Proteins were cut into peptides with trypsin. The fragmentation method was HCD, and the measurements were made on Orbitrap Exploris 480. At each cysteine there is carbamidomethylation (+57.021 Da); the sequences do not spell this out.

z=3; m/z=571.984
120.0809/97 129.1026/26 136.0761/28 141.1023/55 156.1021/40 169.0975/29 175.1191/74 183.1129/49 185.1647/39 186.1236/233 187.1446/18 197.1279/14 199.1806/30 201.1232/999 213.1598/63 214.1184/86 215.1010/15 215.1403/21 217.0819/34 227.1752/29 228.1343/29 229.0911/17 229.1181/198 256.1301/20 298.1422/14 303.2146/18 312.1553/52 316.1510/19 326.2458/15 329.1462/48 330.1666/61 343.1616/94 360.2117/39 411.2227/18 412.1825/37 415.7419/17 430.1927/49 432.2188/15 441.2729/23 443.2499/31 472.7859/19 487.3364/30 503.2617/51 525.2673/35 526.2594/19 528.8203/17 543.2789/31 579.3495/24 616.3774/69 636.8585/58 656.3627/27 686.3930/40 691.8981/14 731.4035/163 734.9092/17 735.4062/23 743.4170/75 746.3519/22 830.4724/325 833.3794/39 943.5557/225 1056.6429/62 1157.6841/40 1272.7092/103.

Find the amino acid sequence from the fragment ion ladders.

Precursor: m/z 571.984; charge: 3+; neutral mass: 1712.930 Da.

The y series goes from the C-terminus, and its starting value is water plus a proton (19.018):
y1 175.1191: +156.1013 = R
y2 303.2146: +128.0955 = K
y4 487.3364: +184.1218 = tentatively A + L/I, order unknown
y5 616.3774: +129.0410 = E
y6 731.4035: +115.0261 = D
y7 830.4724: +99.0689 = V
y8 943.5557: +113.0833 = L/I
y9 1056.6429: +113.0872 = L/I
y10 1157.6841: +101.0412 = T
y11 1272.7092: +115.0251 = D
From the final y ion to the full peptide (MH+): 441.23 = an unresolved gap

The b series is read from the N-terminus and starts from a proton (1.007):
b2 229.1181: +228.1108 = tentatively D + L/I, or E + V, or M + P, order unknown
b3 343.1616: +114.0435 = N

From b 343.1616, y 1272.7092 and the neutral mass: 99.07 = V

Partial sequence: [gap 228.1108]NVDTLLVDE[gap 184.1218]KR. L is written for L/I.

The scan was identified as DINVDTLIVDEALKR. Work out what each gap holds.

228.1108 = DI (calculated 228.111)
184.1218 = AL (calculated 184.121)
Whole peptide: calculated 1712.931 Da, measured 1712.930.

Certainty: almost certain
Explained peaks: 175.1191 -> y1 | 303.2146 -> y2 | 487.3364 -> y4 | 616.3774 -> y5 | 731.4035 -> y6 | 830.4724 -> y7 | 415.7419 -> y7^2 | 943.5557 -> y8 | 1056.6429 -> y9 | 528.8203 -> y9^2 | 1157.6841 -> y10 | 579.3495 -> y10^2 | 1272.7092 -> y11 | 636.8585 -> y11^2 | 686.3930 -> y12^2 | 743.4170 -> y13^2 | 229.1181 -> b2 | 343.1616 -> b3 | 734.9092 -> y13-NH3^2 | 201.1232 -> a2 | 185.1647 -> int(IV-CO) | 186.1236 -> int(NV-CO) | 187.1446 -> int(TL-CO) | 197.1279 -> int(TL-H2O) | 199.1806 -> int(LI-CO) | 213.1598 -> int(IV) | 214.1184 -> int(NV) | 215.1010 -> int(VD) | 215.1403 -> int(TL) | 217.0819 -> int(DT) | 227.1752 -> int(LI) | 228.1343 -> int(IN) | 298.1422 -> int(VDT-H2O) | 312.1553 -> int(DTL-H2O) | 316.1510 -> int(VDT) | 326.2458 -> int(LIV) | 329.1462 -> int(NVD) | 330.1666 -> int(DTL) | 430.1927 -> int(NVDT) | 441.2729 -> int(LIVD) | 443.2499 -> int(DTLI) | 735.4062 -> y13-NH3^2 isotope